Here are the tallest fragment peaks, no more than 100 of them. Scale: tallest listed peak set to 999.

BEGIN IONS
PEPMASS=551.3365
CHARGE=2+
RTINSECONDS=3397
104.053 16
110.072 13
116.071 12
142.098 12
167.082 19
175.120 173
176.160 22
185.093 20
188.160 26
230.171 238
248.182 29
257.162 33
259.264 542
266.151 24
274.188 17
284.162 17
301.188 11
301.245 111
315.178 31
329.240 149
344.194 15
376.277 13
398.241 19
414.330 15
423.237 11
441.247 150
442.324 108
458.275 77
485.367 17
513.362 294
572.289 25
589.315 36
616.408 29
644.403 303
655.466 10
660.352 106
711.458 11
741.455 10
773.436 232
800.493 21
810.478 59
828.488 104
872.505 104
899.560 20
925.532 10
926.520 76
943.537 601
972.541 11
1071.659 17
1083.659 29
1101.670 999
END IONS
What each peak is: 175.120 [y1], 274.188 [y2], 458.275 [y4], 589.315 [y5], 660.352 [y6], 773.436 [y7], 329.240 [b1], 442.324 [b2], 513.362 [b3], 644.403 [b4], 741.455 [b5], 828.488 [b6], 257.162 [y2-NH3], 344.194 [y3-NH3], 441.247 [y4-NH3], 572.289 [y5-NH3], 810.478 [b6-H2O], 301.245 [a1], 414.330 [a2], 485.367 [a3], 616.408 [a4], 800.493 [a6], 1101.670 [precursor], 167.082 [internal PS-H2O], 185.093 [internal PS], 266.151 [internal PSV-H2O], 284.162 [internal PSV], 104.053 [imm M], 230.171 [cleaved tag]
Peptide: (tmt)-VIAMPSVR, probability 0.99
Theoretical neutral mass: 1100.6579 Da; Share of listed intensity explained: 68%; Bonds covered: 7 of 7; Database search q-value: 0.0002; Source protein: Dihydrolipoyllysine-residue acetyltransferase component of pyruvate dehydrogenase complex (pdhC, P21883); Protein positions: 140-147

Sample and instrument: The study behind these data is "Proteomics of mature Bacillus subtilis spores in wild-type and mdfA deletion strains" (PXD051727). The biological material was derived from Bacillus subtilis PY79. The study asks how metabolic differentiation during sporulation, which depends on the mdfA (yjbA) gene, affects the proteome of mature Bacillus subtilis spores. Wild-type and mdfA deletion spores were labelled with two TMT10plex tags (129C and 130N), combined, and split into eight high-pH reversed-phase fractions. Experimental condition: strain: PY79; material: mature spores; extract: high pH reversed-phase peptide fraction; fraction: 7. Protein cleavage by trypsin. Data were collected on Orbitrap Fusion.